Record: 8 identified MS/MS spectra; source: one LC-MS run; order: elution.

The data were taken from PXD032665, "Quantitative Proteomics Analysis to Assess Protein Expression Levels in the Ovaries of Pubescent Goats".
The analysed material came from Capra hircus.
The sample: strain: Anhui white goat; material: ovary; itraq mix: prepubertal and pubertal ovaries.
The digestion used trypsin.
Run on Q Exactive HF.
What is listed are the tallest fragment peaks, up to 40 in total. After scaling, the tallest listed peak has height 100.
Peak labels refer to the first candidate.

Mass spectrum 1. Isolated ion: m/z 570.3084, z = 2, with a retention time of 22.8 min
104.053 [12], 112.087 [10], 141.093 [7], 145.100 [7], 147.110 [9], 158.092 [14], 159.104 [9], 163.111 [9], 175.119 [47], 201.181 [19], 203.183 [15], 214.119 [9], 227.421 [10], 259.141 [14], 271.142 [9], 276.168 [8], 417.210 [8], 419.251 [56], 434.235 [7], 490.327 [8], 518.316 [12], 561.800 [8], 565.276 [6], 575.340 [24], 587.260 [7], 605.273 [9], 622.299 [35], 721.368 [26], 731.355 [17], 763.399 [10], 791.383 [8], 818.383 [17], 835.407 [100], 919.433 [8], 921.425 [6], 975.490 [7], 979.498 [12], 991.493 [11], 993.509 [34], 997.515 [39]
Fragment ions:
  175.119 y1
  276.168 y2
  434.235 y4
  565.276 y5
  622.299 y6
  721.368 y7
  419.251 b1
  518.316 b2
  575.340 b3
  763.399 b5
  158.092 y1-NH3
  259.141 y2-NH3
  417.210 y4-NH3
  605.273 y6-NH3
  490.327 a2
  561.800 p-NH3²⁺
  104.053 imm M
  112.087 imm R-NH3
Proposed peptides:
- [iTRAQ8plex]-NVGMGTTR | 99%
Chemical formula: C39[13C]7H82N15[15N]O15S | Precursor error: -4.3 ppm | Bond coverage: 7 of 7 | Residues the ladder does not order: none

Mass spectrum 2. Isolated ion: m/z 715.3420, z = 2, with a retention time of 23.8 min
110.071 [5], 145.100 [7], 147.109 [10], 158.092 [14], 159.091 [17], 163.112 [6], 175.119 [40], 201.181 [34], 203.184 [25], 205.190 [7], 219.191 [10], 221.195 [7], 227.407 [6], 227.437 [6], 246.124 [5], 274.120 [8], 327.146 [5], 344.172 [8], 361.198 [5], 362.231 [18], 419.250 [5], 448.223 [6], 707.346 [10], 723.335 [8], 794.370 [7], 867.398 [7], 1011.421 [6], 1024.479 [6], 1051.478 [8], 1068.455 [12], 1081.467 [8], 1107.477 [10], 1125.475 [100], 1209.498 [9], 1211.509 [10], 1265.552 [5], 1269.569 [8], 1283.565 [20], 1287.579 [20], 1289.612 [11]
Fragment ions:
  175.119 y1
  361.198 y2
  448.223 y3
  707.346 y6
  1011.421 y9
  1068.455 y10
  362.231 b1
  419.250 b2
  723.335 b5
  794.370 b6
  158.092 y1-NH3
  344.172 y2-NH3
  1051.478 b9-H2O
  159.091 imm W
Proposed peptides:
- [iTRAQ8plex]-GGGSC[Carbamidomethyl]ATSSWR | 99%
Chemical formula: C51[13C]7H92N19[15N]O20S | Precursor error: -2.0 ppm | Bond coverage: 7 of 10 | Protein: Methylated-DNA--protein-cysteine methyltransferase (MGMT, A0A452ET31) | Residues the ladder does not order: G3-C5, T7-S8

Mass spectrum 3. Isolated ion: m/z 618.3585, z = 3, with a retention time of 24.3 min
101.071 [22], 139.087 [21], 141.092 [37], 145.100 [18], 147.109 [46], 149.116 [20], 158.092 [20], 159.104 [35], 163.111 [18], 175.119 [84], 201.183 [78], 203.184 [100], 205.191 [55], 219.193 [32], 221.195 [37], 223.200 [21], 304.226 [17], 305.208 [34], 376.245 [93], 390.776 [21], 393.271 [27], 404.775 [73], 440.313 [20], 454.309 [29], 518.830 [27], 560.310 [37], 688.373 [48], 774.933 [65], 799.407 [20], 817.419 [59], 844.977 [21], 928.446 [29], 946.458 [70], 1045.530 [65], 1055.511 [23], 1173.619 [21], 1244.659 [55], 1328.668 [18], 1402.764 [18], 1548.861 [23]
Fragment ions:
  175.119 y1
  560.310 y5
  688.373 y6
  817.419 y7
  946.458 y8
  1045.530 y9
  376.245 b1
  404.775 b2²⁺
  454.309 b3²⁺
  518.830 b4²⁺
  158.092 y1-NH3
  799.407 y7-H2O
  928.446 y8-H2O
  1548.861 b9-NH3
  774.933 b9-NH3²⁺
  101.071 imm Q
Proposed peptides:
- [iTRAQ8plex]-AK[iTRAQ8plex]VEEQGSQIR | 99%
Chemical formula: C65[13C]14H137N23[15N]2O25 | Precursor error: -4.9 ppm | Bond coverage: 7 of 10 | Residues the ladder does not order: G7-I10

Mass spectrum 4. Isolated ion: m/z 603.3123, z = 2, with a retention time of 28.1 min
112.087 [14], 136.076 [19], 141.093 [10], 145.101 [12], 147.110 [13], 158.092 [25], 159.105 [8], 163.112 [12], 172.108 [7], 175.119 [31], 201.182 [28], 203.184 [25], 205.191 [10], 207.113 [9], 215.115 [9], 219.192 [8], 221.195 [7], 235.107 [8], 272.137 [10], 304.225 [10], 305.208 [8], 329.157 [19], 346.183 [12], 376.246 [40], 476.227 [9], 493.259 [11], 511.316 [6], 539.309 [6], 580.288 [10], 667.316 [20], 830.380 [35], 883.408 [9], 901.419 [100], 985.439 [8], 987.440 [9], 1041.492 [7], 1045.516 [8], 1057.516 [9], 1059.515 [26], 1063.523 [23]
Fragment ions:
  175.119 y1
  346.183 y4
  493.259 y5
  580.288 y6
  667.316 y7
  830.380 y8
  376.246 b1
  539.309 b2
  158.092 y1-NH3
  215.115 y2-NH3
  272.137 y3-NH3
  329.157 y4-NH3
  476.227 y5-NH3
  511.316 a2
  207.113 internal SF-CO
  235.107 internal SF
  112.087 imm R-NH3
  136.076 imm Y
Proposed peptides:
- [iTRAQ8plex]-AYSSFGGGR | 99%
Chemical formula: C46[13C]7H80N15[15N]O16 | Precursor error: -3.6 ppm | Bond coverage: 6 of 8 | Residues the ladder does not order: none

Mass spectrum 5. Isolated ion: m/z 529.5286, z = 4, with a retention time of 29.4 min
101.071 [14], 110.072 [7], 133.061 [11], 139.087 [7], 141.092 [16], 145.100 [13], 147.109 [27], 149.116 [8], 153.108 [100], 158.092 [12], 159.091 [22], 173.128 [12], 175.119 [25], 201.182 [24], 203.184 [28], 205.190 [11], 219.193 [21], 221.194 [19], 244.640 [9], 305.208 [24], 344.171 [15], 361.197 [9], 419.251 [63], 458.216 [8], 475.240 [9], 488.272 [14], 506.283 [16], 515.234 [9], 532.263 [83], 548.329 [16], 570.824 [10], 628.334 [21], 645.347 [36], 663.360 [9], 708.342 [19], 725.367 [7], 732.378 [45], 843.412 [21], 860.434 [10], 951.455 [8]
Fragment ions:
  175.119 y1
  361.197 y2
  475.240 y3
  532.263 y4
  645.347 y5
  732.378 y6
  860.434 y7
  419.251 b1
  506.283 b2
  708.342 b4
  570.824 b5²⁺
  628.334 b6²⁺
  158.092 y1-NH3
  344.171 y2-NH3
  458.216 y3-NH3
  515.234 y4-NH3
  843.412 y7-NH3
  488.272 b2-H2O
  548.329 internal DK[iTRAQ8plex]
  663.360 internal DK[iTRAQ8plex]D
  101.071 imm Q
  159.091 imm W
Proposed peptides:
- [iTRAQ8plex]-NSSDK[iTRAQ8plex]DQSLGNWR | 99%
Chemical formula: C75[13C]14H143N27[15N]2O30 | Precursor error: -5.3 ppm | Bond coverage: 11 of 12 | Residues the ladder does not order: S3-D4

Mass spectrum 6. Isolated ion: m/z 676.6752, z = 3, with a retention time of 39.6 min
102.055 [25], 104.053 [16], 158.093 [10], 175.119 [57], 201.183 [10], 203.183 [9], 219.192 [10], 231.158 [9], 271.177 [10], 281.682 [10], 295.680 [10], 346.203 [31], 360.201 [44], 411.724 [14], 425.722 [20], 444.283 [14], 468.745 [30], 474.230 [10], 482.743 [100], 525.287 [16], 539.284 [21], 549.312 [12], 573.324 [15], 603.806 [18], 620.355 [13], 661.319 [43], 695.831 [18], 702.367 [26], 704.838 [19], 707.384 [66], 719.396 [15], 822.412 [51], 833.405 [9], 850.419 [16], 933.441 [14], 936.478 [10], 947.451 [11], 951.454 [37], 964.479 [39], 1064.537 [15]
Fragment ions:
  175.119 y1
  549.312 y4
  620.355 y5
  707.384 y6
  822.412 y7
  951.454 y8
  1064.537 y9
  231.158 b1²⁺
  295.680 b2²⁺
  719.396 b3
  360.201 b3²⁺
  425.722 b4²⁺
  964.479 b5
  482.743 b5²⁺
  539.284 b6²⁺
  603.806 b7²⁺
  661.319 b8²⁺
  704.838 b9²⁺
  158.093 y1-NH3
  271.177 y2-NH3
  933.441 y8-H2O
  573.324 b2-NH3
  702.367 b3-NH3
  833.405 b4-NH3
  947.451 b5-NH3
  474.230 b5-NH3²⁺
  695.831 b9-H2O²⁺
  936.478 a5
  102.055 imm E
  104.053 imm M
Proposed peptides:
- [iTRAQ8plex]-REEMNLEDSANFIR | 99%
Chemical formula: C78[13C]7H138N25[15N]O29S | Precursor error: -0.6 ppm | Bond coverage: 11 of 13 | Residues the ladder does not order: N11-I13

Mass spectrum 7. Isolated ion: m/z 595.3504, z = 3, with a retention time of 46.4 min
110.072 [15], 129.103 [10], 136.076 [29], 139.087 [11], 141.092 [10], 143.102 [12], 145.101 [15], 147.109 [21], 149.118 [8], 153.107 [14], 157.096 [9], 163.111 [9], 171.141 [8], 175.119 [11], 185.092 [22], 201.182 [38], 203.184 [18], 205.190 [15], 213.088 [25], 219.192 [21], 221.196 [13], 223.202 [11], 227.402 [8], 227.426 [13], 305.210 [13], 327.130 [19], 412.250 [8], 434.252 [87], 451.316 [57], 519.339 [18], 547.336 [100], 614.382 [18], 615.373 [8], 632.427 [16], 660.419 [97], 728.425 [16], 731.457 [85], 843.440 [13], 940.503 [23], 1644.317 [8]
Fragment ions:
  451.316 y1
  614.382 y2
  728.425 y3
  843.440 y4
  940.503 y5
  434.252 b1
  547.336 b2
  660.419 b3
  731.457 b4
  519.339 a2
  632.427 a3
  185.092 internal PD-CO
  213.088 internal PD
  327.130 internal PDN
  136.076 imm Y
  305.210 tag ion
Proposed peptides:
- [iTRAQ8plex]-ELLAIPDNYK[iTRAQ8plex] | 99%
Chemical formula: C68[13C]14H134N18[15N]2O23 | Precursor error: -2.7 ppm | Bond coverage: 9 of 9 | Residues the ladder does not order: none

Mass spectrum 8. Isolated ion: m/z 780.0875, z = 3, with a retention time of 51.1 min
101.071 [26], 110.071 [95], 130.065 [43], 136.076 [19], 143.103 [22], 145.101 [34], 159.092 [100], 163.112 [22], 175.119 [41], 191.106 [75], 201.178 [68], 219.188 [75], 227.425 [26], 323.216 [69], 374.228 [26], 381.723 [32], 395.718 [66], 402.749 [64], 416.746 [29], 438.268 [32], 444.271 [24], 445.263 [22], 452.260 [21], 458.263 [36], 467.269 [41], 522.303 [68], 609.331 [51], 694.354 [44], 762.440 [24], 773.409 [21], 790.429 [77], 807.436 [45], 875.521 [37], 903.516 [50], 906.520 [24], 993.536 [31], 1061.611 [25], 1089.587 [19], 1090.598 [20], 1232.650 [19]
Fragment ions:
  175.119 y1
  522.303 y4
  694.354 y6
  807.436 y7
  906.520 y8
  993.536 y9
  790.429 b4
  395.718 b4²⁺
  903.516 b5
  452.260 b5²⁺
  1089.587 b6
  609.331 b7²⁺
  1232.650 y11-NH3
  773.409 b4-NH3
  762.440 a4
  875.521 a5
  101.071 imm Q
  136.076 imm Y
  159.092 imm W
  1090.598 b6 iso1
Proposed peptides:
- [iTRAQ8plex]-RAEEIWQQSVIGDYLAR | 99%
Chemical formula: C97[13C]7H164N29[15N]O31 | Precursor error: +1.0 ppm | Bond coverage: 10 of 16 | Residues the ladder does not order: R1-E4, G12-D13, Y14-A16